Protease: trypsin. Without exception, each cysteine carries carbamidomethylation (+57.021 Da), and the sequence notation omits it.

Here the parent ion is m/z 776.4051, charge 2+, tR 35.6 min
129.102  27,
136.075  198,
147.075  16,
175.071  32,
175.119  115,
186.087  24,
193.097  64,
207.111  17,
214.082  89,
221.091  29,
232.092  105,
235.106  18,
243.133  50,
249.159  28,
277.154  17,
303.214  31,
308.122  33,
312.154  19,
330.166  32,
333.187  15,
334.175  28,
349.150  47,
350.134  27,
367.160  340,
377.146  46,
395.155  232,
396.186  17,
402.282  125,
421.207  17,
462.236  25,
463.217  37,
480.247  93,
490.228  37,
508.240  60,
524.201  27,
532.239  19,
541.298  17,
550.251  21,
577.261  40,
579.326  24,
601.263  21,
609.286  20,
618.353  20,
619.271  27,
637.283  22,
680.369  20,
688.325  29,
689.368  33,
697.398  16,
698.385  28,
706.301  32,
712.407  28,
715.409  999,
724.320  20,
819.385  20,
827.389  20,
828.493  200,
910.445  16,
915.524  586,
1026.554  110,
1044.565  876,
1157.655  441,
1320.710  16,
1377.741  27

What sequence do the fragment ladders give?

The neutral mass is 1550.796 Da for the 2+ precursor at m/z 776.4051.

For the y series, read from the C-terminus and start from water plus a proton (19.018):
y1 175.119: +156.101 = R
y2 303.214: +128.095 = K
y3 402.282: +99.068 = V
y5 618.353: +216.071 = a gap that may be D + T, or E + S (this step gives no order)
y6 715.409: +97.056 = P
y7 828.493: +113.084 = L/I
y8 915.524: +87.031 = S
y9 1044.565: +129.041 = E
y10 1157.655: +113.090 = L/I
y11 1320.710: +163.055 = Y
y12 1377.741: +57.031 = G
The last y ion falls 174.06 short of MH+, which corresponds to maybe S + S

The b series is read from the N-terminus and starts from a proton (1.007):
b2 175.071: +174.064 = maybe S + S
b3 232.092: +57.021 = G
b4 395.155: +163.063 = Y
b5 508.240: +113.085 = L/I
b6 637.283: +129.043 = E
b7 724.320: +87.037 = S

The steps fix <gap 174.064>GYLESLP<gap 216.071>VKR, where a mass stands for residues that they leave open. Leu and Ile weigh the same, so both are written L.

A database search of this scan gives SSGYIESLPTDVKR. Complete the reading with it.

Gap 174.064 -> SS (174.064)
Gap 216.071 -> TD (216.075)
The whole peptide comes to 1550.794 Da, against 1550.796 measured.

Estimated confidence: very high, 99%
Peaks accounted for:
- 715.409: y6
- 1044.565: y9
- 915.524: y8
- 1157.655: y10
- 367.160: a4
- 395.155: b4
- 828.493: y7
- 136.075: imm Y
- 402.282: y3
- 175.119: y1
- 1026.554: y9-18
- 232.092: b3
- 480.247: a5
- 214.082: b3-18
- 193.097: internal-GY-28
- 508.240: b5
- 243.133: internal-IE
- 377.146: b4-18
- 463.217: internal-GYIE
- 490.228: b5-18
- 308.122: internal-SGY
- 689.368: y12^2
- 706.301: b7-18
- 330.166: internal-IES
- 175.071: b2
- 303.214: y2
- 221.091: internal-GY
- 334.175: internal-GYI
- 249.159: internal-YI-28
- 698.385: y6-17
- 619.271: b6-18
- 1377.741: y12
- 579.326: y10^2
- 637.283: b6
- 724.320: b7
- 819.385: b8-18
- 609.286: a6
- 680.369: y12-18^2
- 618.353: y5
- 312.154: internal-IES-18
- 421.207: internal-SGYI
- 277.154: internal-YI
- 541.298: internal-PTDVK
- 697.398: y6-18
- 1320.710: y11
- 147.075: a2